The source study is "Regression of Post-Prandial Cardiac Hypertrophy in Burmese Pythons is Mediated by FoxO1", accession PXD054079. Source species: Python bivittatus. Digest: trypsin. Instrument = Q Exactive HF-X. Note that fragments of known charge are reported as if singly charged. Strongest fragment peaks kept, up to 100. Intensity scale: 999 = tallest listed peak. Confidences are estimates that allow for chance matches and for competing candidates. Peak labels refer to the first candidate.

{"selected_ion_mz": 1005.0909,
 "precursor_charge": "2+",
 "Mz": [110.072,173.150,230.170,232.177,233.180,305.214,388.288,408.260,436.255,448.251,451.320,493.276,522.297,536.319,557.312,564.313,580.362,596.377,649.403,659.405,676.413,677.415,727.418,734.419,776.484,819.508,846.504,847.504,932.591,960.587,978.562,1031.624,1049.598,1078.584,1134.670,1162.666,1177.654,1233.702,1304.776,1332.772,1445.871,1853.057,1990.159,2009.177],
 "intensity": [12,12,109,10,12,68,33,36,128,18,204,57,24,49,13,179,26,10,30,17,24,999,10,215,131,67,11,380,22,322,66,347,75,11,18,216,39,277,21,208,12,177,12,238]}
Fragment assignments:
451.320 → y1
580.362 → y2
677.415 → y3
776.484 → y4
978.562 → y6
1049.598 → y7
1445.871 → y11
436.255 → b1
493.276 → b2
564.313 → b3
734.419 → b5
847.504 → b6
960.587 → b7
1031.624 → b8
1162.666 → b9
1233.702 → b10
1332.772 → b11
659.405 → y3-H2O
408.260 → a1
536.319 → a3
819.508 → a6
932.591 → a7
1134.670 → a9
1304.776 → a11
2009.177 → p
305.214 → tag ion
Hits: {"[TMTpro]-MGALGLLAMAVPEK[TMTpro]": 0.99}
Error: -1.9 ppm
Matched intensity: 89%
Protein match: Short-chain specific acyl-CoA dehydrogenase, mitochondrial (ACADS, A0A9F5IRZ8)
Location: 40-53
Residues the ladder does not order: L4-G5